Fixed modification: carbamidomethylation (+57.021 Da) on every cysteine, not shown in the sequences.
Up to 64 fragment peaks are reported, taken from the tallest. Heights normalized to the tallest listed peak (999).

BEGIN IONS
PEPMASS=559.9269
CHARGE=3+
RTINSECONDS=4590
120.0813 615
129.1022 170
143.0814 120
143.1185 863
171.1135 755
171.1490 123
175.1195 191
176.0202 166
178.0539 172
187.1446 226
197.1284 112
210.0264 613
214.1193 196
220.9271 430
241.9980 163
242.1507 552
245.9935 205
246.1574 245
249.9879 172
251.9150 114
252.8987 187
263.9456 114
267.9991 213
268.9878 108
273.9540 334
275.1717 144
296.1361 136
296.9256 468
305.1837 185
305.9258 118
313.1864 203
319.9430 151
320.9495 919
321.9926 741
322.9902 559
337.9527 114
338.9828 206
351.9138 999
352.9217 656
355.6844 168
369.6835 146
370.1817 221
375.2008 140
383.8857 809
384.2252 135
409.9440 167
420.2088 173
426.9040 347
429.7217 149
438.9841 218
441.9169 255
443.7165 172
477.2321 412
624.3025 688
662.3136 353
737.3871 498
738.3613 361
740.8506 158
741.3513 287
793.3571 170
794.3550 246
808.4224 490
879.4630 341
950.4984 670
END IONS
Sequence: TLDRDHFMTADEAR (90%)
Explained intensity: 12% | Backbone bonds with an ion: 6 of 13 | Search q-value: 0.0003 | Observed mass: 1676.759 Da | Order taken from the database: T1-H6, T9-D11
Marked peaks:
Imm-F: 120.0813
y1: 175.1195
a2: 187.1446
b2-H2O: 197.1284
y2: 246.1574
b6++: 369.6835
y3: 375.2008
y6: 662.3136
b6: 738.3613
y7: 793.3571
Probable second peptide in the scan: AVAAAIFGDGTK, charge 2, m/z 560.80; its peaks: b2 171.1135, b3 242.1507, y3 305.1837, b4 313.1864, b5 384.2252, y4 420.2088, y5 477.2321, y6 624.3025, y7 737.3871, y8 808.4224, y9 879.4630, y10 950.4984

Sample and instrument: The proteins had been digested by trypsin. Acquisition was done on Q Exactive.